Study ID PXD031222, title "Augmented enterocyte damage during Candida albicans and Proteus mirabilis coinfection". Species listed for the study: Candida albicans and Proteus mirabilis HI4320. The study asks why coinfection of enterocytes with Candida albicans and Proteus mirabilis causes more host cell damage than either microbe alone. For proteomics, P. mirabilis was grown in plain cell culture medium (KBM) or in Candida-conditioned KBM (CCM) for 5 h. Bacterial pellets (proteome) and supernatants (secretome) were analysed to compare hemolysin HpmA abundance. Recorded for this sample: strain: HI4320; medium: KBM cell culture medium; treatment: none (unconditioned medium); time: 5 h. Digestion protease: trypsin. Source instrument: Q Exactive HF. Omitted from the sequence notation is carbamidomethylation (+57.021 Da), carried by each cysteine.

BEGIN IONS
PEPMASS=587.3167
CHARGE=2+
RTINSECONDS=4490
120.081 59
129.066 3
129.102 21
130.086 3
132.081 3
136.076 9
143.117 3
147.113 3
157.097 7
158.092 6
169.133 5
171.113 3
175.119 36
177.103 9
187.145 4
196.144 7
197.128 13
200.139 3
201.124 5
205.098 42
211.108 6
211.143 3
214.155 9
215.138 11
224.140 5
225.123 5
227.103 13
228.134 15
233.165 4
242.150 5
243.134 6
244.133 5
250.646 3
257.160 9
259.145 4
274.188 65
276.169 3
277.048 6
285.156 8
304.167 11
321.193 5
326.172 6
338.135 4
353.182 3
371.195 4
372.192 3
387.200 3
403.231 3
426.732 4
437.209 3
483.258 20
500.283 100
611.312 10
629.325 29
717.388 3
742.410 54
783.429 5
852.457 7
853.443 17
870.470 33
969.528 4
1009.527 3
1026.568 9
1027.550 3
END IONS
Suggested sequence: FGVQLEPEVR [almost certain]
Mods: none; Elemental formula: C53H84N14O16; Bond coverage: 9 of 9; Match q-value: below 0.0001; Residues whose order the peaks leave open: none
Fragment assignments: 175.119 y(1); 274.188 y(2); 403.231 y(3); 500.283 y(4); 629.325 y(5); 742.410 y(6); 870.470 y(7); 1026.568 y(9); 205.098 b(2); 304.167 b(3); 158.092 y(1)-NH3; 257.160 y(2)-NH3; 483.258 y(4)-NH3; 611.312 y(5)-H2O; 852.457 y(7)-H2O; 853.443 y(7)-NH3; 426.732 y(7)-H2O^2+; 1009.527 y(9)-NH3; 177.103 a(2); 276.169 a(3); 129.102 int(GV-CO); 157.097 int(GV); 200.139 int(VQ-CO); 214.155 int(QL-CO); 215.138 int(LE-CO); 225.123 int(LE-H2O); 227.103 int(EP); 228.134 int(VQ); 242.150 int(QL); 243.134 int(LE); 285.156 int(GVQ); 326.172 int(PEV); 353.182 int(QLE-H2O); 371.195 int(QLE); 120.081 imm F